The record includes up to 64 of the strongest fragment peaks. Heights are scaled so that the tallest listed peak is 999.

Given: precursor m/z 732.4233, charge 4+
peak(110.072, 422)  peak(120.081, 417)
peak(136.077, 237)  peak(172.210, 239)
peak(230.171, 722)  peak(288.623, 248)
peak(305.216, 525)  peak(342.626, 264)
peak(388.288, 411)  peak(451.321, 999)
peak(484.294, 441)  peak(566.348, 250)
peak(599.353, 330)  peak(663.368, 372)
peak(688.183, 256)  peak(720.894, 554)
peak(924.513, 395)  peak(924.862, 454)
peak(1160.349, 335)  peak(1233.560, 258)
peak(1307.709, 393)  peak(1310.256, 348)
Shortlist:
* [TMTpro]-DK[TMTpro]DMVQDLLDFK[TMTpro]DK[TMTpro] (high, 90%)
Mods: a TMTpro tag on the N-terminus, a TMTpro tag on K2, a TMTpro tag on K12 and a TMTpro tag on K14; Calculated mass: 2925.6628 Da; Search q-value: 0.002; Taxon: Mus musculus; Neutral mass: 2925.664 Da
Annotation:
m/z 120.081: Imm-F
m/z 305.216: cleaved tag
m/z 451.321: y1
m/z 484.294: b3 2+
m/z 566.348: y2
m/z 599.353: b5 2+
m/z 663.368: b6 2+
m/z 720.894: b7 2+
m/z 1307.709: b6-H2O

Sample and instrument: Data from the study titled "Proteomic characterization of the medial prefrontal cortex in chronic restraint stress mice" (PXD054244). Organism(s): Mus musculus. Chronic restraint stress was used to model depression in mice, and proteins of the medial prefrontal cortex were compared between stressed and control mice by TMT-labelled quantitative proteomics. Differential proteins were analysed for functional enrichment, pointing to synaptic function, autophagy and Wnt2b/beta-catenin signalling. Proteins were digested with trypsin. The instrument was Orbitrap Fusion Lumos.